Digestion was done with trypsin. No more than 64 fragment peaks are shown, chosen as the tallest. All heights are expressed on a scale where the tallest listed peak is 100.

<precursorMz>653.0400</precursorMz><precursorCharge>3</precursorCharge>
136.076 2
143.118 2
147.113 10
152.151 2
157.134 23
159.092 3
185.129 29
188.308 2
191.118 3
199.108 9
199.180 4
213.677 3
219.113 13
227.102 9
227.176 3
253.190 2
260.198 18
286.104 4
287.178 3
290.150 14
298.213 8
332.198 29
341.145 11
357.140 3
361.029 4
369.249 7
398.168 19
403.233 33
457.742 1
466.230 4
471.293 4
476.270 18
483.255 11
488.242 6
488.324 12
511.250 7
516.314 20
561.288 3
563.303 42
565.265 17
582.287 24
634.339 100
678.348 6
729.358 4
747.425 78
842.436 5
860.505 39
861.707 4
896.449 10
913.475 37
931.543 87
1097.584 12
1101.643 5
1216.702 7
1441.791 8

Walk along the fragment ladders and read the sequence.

The neutral mass calculated from the precursor m/z 653.0400 and charge 3+ is 1956.098 Da.

y-ion series, C-terminus onward, starting at 19.018 (water plus a proton):
y1 147.113: +128.095 = K
y2 260.198: +113.085 = L/I
y4 476.270: +216.072 = a gap that may be D + T, or E + S (this step gives no order)
y5 563.303: +87.033 = S
y6 634.339: +71.036 = A
y7 747.425: +113.086 = L/I
y8 860.505: +113.080 = L/I
y9 931.543: +71.038 = A
y11 1101.643: +170.100 = a gap that may be A + V, or G + L/I (this step gives no order)
y? 1441.791: +340.148 = an unassigned stretch
MH+ - last y ion: 515.31 = an unassigned stretch

We read the b series from the N-terminus, starting from a proton (1.007):
b2 185.129: +184.122 = a gap that may be A + L/I (this step gives no order)
b3 332.198: +147.069 = F
b4 403.233: +71.035 = A
b5 516.314: +113.081 = L/I
b? 913.475: +397.161 = an unassigned stretch
b? 1097.584: +184.109 = a gap that may be A + L/I (this step gives no order)

The complement of y 1101.643 lies 57.01 from b 913.475: G
The complement of y 931.543 lies 113.09 from b 913.475: L/I

Reading, N- to C-terminus: [184.122]FAL[340.148]GLALLAS[216.072]LK (unresolved stretches are given as masses). Mass does not tell L from I, so L stands for either.

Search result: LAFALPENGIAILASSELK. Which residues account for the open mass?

LA weighs 184.121, for the gap of 184.122.
PEN weighs 340.138, for the gap of 340.148.
SE weighs 216.075, for the gap of 216.072.
The peptide's calculated mass is 1956.093 Da.

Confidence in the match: 0.99
Fragment ions:
mz,ion
634.34,y6
931.54,y9
747.43,y7
563.30,y5
860.51,y8
913.48,b9
403.23,b4
185.13,b2
332.20,b3
582.29,PENGIA internal
157.13,a2
516.31,b5
398.17,PENG internal
260.20,y2
476.27,y4
290.15,AFA internal
219.11,AF internal
488.32,a5
1097.58,b11
341.15,PEN internal
147.11,y1
896.45,b9-NH3
227.10,PE internal
199.11,PE-CO internal
298.21,IAI internal
1441.79,y14
511.25,PENGI internal
369.25,AILA internal
1101.64,y11
199.18,IL-CO internal
191.12,AF-CO internal
227.18,IL internal